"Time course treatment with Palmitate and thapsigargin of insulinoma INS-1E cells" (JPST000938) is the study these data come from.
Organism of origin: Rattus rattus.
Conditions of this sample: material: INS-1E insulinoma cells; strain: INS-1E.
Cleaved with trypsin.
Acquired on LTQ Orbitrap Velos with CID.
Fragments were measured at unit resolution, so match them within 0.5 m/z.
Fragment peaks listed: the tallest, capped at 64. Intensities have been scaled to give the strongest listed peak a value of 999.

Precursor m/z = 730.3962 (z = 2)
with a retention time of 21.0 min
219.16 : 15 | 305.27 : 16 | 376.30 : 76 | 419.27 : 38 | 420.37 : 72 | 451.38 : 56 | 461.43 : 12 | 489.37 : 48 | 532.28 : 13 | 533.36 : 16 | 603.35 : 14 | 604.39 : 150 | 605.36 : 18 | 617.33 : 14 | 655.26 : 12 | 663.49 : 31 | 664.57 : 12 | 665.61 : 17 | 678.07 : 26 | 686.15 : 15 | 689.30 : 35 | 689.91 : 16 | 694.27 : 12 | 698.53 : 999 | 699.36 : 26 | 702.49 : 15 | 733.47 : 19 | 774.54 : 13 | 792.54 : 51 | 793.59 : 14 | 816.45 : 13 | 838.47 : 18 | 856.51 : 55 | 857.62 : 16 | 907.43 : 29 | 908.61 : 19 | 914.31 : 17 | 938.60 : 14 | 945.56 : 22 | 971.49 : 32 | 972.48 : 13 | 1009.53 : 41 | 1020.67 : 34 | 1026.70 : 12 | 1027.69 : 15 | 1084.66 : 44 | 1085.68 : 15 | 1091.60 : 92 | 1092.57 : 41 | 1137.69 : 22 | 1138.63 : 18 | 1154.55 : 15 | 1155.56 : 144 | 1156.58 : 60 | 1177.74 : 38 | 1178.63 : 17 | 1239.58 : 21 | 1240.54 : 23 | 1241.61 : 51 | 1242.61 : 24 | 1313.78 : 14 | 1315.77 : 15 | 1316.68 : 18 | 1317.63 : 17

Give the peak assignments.
- 376.30: b1
- 451.38: y1
- 489.37: b2
- 604.39: b3
- 605.36: b3 iso1
- 733.47: b4
- 856.51: y4
- 857.62: y4 iso1
- 971.49: y5
- 972.48: y5 iso1
- 1009.53: b6
- 1084.66: y6
- 1085.68: y6 iso1

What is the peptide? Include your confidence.
(itraq8)-ALDEM(ox)EK(itraq8)
Confidence in the match: 0.98
Not ruled out: none in contention

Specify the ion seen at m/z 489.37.
The signal at m/z 489.37 is annotated b2: the first 2 residues (AL), charge 1+.

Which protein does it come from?
Paraspeckle component 1 (Pspc1, Q4KLH4, Rattus norvegicus), residues 280 to 286.

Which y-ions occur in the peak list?
y1, y4, y5 and y6.

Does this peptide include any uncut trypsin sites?
Count: 0.